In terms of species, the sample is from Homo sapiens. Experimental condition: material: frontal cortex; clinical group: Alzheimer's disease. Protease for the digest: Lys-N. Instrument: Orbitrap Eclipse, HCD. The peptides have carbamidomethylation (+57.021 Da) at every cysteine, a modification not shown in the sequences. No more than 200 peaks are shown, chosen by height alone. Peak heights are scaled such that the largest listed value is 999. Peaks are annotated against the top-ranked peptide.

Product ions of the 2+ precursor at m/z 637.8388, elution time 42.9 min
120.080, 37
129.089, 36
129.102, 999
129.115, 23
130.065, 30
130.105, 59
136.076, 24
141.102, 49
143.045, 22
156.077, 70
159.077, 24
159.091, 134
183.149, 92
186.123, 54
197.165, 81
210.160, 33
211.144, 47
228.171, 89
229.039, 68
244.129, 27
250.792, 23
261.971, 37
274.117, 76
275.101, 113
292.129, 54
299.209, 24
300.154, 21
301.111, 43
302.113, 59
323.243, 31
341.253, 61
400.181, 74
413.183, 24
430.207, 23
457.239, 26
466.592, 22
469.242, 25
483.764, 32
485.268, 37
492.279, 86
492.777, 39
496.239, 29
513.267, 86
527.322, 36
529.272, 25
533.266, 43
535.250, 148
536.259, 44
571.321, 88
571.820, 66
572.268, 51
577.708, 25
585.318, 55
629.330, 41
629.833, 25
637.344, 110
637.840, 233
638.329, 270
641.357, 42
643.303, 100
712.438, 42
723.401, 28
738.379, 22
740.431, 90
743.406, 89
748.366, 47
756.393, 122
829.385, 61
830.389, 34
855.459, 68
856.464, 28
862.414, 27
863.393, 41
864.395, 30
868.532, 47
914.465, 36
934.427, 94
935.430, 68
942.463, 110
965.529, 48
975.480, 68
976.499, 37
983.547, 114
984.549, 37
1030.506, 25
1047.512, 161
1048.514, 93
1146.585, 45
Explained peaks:
  159.091 imm W
  210.160 b2-H2O
  211.144 b2-NH3
  228.171 b2
  274.117 y2-H2O
  292.129 y2
  300.154 internal-IAD
  323.243 b3-H2O
  341.253 b3
  400.181 internal-ADNV
  430.207 internal-KDW
  457.239 internal-DNVK
  483.764 b9-NH3^2
  492.279 b9^2
  492.777 b9^2 13C
  527.322 b5
  535.250 y4
  585.318 b10^2
  629.330 prec-NH3^2
  629.833 prec-NH3^2 13C
  637.840 prec^2
  641.357 b6
  712.438 a7
  723.401 b7-NH3
  740.431 b7
  748.366 y6
  863.393 y7
  864.395 y7 13C
  868.532 b8
  934.427 y8
  935.430 y8 13C
  965.529 b9-H2O
  983.547 b9
  984.549 b9 13C
  1047.512 y9
  1048.514 y9 13C
  1146.585 y10
Assignment: KVIADNVKDWS [99%]
Mods: none
Source protein: Triosephosphate isomerase (TPI1, P60174)
Measured neutral mass: 1273.663 Da
Order not shown by the fragments: none